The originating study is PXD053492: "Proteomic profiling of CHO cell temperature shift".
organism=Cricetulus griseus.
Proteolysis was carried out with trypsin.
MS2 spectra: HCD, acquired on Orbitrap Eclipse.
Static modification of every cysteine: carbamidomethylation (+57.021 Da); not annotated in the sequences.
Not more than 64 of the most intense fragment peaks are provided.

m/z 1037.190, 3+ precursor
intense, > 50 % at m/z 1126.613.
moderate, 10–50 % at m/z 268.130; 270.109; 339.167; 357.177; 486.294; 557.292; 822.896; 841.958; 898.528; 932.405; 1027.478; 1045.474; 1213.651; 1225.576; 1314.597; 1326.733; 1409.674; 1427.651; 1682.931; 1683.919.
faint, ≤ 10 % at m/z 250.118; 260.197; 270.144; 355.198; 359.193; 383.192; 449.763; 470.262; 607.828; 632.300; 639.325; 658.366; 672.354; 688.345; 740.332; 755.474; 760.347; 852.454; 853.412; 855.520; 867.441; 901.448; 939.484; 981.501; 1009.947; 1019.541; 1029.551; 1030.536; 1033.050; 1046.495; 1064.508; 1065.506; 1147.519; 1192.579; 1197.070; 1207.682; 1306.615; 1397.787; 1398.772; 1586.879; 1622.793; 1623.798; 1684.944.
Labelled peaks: y2 (260.20) | y8 (898.53) | y8^2 (449.76) | y9 (1029.55) | y10 (1126.61) | y11 (1213.65) | y12 (1326.73) | y13 (1397.79) | y16 (1682.93) | y16^2 (841.96) | y20^2 (1033.05) | b4 (359.19) | b7 (632.30) | b8 (760.35) | b10 (932.41) | b11 (1045.47) | b14 (1314.60) | b15 (1427.65) | b3-H2O (270.14) | b11-H2O (1027.48) | b15-H2O (1409.67) | int(PGD) (270.11) | int(PSTA) (357.18) | int(GDLP) (383.19) | int(PSTAL) (470.26) | int(PSTALS) (557.29)
Top candidate: SSIASEGQGDLPGDIPSTALSPMPLAEVELK
Match probability: 0.90
Lower-ranked matches: none
Modified residues: none
Monoisotopic mass: 3108.5537 Da
Share of listed intensity explained: 59%
Cleavages seen: 14 of 30
Observed mass: 3108.548 Da
Stretches of unproven order: S1-A4, S5-G7, G9-D10, P12-D14, P16-T18, P24-E29, L30-K31